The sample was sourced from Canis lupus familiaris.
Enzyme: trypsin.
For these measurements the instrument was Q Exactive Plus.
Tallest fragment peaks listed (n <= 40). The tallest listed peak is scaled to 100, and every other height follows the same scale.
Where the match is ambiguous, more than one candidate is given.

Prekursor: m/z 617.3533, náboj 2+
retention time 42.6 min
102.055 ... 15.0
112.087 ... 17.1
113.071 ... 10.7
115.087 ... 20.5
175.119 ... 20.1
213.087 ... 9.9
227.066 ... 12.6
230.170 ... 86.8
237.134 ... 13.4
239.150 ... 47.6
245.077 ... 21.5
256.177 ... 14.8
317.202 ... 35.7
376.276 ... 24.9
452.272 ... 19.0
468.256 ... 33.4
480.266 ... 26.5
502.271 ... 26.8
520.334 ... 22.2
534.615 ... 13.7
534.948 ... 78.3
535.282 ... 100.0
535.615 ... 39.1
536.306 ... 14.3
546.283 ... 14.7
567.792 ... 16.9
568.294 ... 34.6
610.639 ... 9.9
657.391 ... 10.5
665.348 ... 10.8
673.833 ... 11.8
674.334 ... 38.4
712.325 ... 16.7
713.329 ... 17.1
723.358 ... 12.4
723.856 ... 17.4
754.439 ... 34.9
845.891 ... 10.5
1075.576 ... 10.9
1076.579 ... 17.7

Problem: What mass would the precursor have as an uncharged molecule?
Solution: 1232.692 Da, calculated as (m/z − 1.00728) × 2.

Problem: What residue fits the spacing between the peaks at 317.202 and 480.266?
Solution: Difference 163.064, in line with tyrosine (Y) (residue mass 163.063).

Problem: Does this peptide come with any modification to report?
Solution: Yes. What should be reported: a TMT 6/10/11-plex tag on the N-terminus and a TMT 6/10/11-plex tag on K7.

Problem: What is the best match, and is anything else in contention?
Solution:
1) [TMT6plex]-SYPHGSK[TMT6plex] (confidence 98%)

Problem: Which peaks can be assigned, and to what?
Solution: 230.17 -> cleaved tag; 317.20 -> b1; 376.28 -> y1; 452.27 -> a2; 480.27 -> b2; 520.33 -> y3; 657.39 -> y4; 754.44 -> y5

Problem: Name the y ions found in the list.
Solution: y1, y3, y4 and y5.

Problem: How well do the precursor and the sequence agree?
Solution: Compared with the calculated m/z (617.3532), the error amounts to +0.1 ppm.

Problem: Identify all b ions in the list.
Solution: b1 and b2.